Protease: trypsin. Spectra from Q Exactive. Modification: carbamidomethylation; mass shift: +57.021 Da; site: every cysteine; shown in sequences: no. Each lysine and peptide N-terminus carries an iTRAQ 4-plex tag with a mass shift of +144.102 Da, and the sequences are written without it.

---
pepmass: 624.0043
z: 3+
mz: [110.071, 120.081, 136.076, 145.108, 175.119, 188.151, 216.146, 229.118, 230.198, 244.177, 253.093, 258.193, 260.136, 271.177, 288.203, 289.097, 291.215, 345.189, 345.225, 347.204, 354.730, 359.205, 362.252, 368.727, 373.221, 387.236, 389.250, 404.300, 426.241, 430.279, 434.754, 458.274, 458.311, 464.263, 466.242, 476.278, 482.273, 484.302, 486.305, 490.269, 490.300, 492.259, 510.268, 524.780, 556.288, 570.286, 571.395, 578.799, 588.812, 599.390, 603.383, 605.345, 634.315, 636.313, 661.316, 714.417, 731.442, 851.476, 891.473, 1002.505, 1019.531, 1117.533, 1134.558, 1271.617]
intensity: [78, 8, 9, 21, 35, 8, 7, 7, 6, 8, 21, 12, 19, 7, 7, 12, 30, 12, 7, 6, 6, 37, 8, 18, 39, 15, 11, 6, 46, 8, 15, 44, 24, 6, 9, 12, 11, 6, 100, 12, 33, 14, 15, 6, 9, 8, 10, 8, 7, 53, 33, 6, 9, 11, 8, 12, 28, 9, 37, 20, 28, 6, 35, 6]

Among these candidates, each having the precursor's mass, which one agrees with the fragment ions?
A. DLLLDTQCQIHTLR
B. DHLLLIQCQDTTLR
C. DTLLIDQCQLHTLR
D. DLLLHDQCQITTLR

Candidate D.

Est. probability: 0.99
Fragment annotation: 110.071 [immonium H] | 145.108 [intact tag] | 175.119 [y1] | 253.093 [HD internal] | 260.136 [b1] | 271.177 [y2-NH3] | 288.203 [y2] | 289.097 [QC internal] | 345.225 [a2] | 368.727 [b5^2] | 373.221 [b2] | 389.250 [y3] | 426.241 [b6^2] | 458.311 [a3] | 486.305 [b3] | 490.269 [b7^2] | 490.300 [y4] | 510.268 [y8^2] | 570.286 [b8^2] | 571.395 [a4] | 599.390 [b4] | 603.383 [y5] | 634.315 [b9^2] | 636.313 [y10^2] | 714.417 [y6-NH3] | 731.442 [y6] | 851.476 [b6] | 891.473 [y7] | 1002.505 [y8-NH3] | 1019.531 [y8] | 1117.533 [y9-NH3] | 1134.558 [y9] | 1271.617 [y10]